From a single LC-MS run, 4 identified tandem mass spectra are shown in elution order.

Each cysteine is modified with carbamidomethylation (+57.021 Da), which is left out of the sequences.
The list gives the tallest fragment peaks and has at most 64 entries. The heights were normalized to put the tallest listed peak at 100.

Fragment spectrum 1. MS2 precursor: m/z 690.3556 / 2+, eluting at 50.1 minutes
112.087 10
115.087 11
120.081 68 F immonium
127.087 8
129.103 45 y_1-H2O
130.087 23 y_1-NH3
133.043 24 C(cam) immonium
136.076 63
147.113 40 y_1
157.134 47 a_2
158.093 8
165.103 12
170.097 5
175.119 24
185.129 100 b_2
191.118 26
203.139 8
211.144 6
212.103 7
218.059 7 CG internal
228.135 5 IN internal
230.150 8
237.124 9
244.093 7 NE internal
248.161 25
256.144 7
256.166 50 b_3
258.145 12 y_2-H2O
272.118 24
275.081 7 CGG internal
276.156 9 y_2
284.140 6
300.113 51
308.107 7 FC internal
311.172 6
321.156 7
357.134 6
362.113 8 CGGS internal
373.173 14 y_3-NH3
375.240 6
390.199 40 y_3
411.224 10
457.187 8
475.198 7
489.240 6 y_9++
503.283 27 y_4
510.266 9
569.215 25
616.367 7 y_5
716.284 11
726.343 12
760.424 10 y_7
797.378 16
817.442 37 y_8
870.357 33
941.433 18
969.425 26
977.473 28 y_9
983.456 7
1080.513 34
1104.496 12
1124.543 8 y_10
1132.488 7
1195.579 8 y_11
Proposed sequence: IAAFCGGSIINEK
Probability correct: 0.99
Other contenders: none close

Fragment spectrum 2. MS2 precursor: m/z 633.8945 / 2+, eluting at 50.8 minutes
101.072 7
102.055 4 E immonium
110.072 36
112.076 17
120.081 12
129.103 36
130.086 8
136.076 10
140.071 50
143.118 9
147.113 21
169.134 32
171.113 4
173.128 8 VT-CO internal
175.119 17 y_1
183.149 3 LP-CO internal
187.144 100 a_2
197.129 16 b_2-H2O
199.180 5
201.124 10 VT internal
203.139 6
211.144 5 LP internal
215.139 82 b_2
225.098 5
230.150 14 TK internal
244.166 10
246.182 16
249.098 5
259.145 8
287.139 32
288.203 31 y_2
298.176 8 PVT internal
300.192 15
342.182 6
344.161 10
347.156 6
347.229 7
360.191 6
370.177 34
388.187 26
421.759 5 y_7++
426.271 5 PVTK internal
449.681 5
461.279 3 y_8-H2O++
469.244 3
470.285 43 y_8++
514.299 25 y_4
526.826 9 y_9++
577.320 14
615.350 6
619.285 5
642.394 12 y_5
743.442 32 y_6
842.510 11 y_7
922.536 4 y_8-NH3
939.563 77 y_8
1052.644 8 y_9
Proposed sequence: TLLPVTKPEIR
Probability correct: 0.99
Other contenders: none close

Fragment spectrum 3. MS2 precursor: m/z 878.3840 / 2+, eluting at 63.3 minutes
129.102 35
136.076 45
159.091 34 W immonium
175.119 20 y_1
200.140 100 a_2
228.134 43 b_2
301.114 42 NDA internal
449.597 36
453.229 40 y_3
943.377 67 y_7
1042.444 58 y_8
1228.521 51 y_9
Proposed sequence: NINDAWVCTNDMFR
Probability correct: 0.90
Other contenders: none close

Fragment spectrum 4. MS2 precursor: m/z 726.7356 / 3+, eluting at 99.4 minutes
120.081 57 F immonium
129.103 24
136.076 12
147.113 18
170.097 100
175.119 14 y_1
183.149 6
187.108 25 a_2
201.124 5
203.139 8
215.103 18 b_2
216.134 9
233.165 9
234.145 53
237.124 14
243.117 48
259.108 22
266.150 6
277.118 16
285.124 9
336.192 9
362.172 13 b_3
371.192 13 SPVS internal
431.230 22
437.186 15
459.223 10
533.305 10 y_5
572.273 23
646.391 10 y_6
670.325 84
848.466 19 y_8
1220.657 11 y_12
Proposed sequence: DVFISPVSISTALAMLSLGTR
Probability correct: 0.90
Other contenders: none close

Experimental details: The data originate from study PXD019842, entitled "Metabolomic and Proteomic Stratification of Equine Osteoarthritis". Source species: Equus caballus. The sample: material: synovial fluid; extract: ProteoMiner depleted. Protease for the digest: trypsin. The instrument used was Q Exactive.